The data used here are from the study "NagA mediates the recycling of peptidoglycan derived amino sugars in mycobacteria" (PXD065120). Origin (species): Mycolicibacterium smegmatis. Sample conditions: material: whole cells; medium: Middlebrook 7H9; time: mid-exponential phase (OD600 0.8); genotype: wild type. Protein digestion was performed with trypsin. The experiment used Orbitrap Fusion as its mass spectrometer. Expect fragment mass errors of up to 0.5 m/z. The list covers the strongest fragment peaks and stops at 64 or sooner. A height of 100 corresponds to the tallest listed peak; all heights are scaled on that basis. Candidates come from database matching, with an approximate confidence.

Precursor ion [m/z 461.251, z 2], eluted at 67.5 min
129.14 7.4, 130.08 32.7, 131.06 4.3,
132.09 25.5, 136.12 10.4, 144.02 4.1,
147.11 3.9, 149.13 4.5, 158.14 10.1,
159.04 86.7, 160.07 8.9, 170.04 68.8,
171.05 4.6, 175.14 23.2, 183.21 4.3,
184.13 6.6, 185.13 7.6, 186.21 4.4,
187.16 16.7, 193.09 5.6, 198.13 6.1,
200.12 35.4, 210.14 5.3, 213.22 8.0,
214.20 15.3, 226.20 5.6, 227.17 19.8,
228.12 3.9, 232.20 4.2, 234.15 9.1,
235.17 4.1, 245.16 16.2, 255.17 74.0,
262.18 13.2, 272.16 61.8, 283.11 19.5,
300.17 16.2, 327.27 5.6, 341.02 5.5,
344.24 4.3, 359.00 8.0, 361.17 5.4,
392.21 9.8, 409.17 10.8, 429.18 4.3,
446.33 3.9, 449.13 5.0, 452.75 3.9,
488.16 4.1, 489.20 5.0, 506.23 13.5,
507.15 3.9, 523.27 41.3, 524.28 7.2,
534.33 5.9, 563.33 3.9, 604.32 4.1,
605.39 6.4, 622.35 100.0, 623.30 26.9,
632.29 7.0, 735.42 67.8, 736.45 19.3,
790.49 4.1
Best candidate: WLVNFSR
Certainty: confident
Modified residues: none
Chemical formula: C44H64N12O10
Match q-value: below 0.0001
Species: Mycolicibacterium smegmatis
Order not shown by the fragments: none
Peaks accounted for:
m/z 158.14: y1-NH3
m/z 175.14: y1
m/z 245.16: y2-NH3
m/z 262.18: y2
m/z 272.16: a2
m/z 283.11: b2-NH3
m/z 300.17: b2
m/z 392.21: y3-NH3
m/z 409.17: y3
m/z 506.23: y4-NH3
m/z 507.15: y4-NH3 isotope
m/z 523.27: y4
m/z 524.28: y4 isotope
m/z 604.32: y5-H2O
m/z 605.39: y5-NH3
m/z 622.35: y5
m/z 623.30: y5 isotope
m/z 735.42: y6
m/z 736.45: y6 isotope